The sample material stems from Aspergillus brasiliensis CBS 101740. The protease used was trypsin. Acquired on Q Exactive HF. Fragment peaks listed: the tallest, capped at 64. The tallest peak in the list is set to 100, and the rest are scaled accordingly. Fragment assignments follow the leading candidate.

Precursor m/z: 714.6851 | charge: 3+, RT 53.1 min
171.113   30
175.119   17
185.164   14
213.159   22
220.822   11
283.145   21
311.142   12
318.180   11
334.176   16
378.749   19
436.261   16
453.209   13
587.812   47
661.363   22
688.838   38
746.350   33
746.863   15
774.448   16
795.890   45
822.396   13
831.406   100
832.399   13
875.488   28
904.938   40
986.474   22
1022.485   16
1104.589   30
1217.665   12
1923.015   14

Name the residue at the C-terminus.
R, that is, arginine.

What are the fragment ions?
y1	175.12
y6++	378.75
y7++	436.26
y10++	587.81
y12++	688.84
y13++	746.35
y14++	795.89
y15++	831.41
y16++	904.94
y17++	986.47
b2	171.11
b3	334.18
y15-H2O++	822.40
internal VL-CO	185.16
internal VL	213.16
internal YF-CO	283.15
internal YF	311.14
internal FAV	318.18

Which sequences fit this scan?
VAYFAVDSDSTDDRVVLNR
Estimated confidence: 99%

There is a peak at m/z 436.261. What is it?
Peak at m/z 436.261, assigned y7++: the last 7 residues (DRVVLNR), charge 2+.